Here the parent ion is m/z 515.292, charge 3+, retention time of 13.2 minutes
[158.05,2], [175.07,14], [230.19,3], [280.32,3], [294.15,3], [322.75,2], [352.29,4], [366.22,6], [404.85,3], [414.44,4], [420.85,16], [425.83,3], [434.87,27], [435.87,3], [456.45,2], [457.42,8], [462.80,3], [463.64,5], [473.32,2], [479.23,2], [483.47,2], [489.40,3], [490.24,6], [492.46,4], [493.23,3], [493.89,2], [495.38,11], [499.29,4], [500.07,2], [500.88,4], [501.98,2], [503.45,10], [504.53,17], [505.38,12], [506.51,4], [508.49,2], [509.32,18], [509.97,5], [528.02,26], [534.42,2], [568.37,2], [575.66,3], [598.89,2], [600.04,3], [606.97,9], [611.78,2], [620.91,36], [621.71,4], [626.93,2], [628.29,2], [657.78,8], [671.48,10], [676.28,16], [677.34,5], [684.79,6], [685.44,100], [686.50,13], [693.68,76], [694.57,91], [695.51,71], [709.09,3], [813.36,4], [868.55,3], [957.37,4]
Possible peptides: {"(+229.16)-K(+229.16)GSHWWER": "99%"}
Chemical formula: C66[13C]8H108N18[15N]2O16
Theoretical neutral mass: 1542.8461 Da
Bond coverage: 6 of 7
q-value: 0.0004
Protein match: Very-long-chain (3R)-3-hydroxyacyl-CoA dehydratase 3 (Hacd3, Q8K2C9)
Position in protein: 85-92
Organism: Mus musculus
Precursor neutral mass: 1542.854 Da
What each peak is: y1 175.07, y3 490.24, y4 676.28, y5 813.36, y7 957.37, y7^2 479.23, b4 868.55, b4^2 434.87, b5^2 528.02, b6^2 620.91, b7^2 685.44, prec-H2O^3 509.32, y4 M+1 677.34

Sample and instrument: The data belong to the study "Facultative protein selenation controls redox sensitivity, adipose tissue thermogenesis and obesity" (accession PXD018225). Sampled organism(s): Mus musculus. Digestion: trypsin. Instrument: LTQ Orbitrap Velos (fragmentation by CID). The fragment scans are low resolution (about ±0.5 m/z).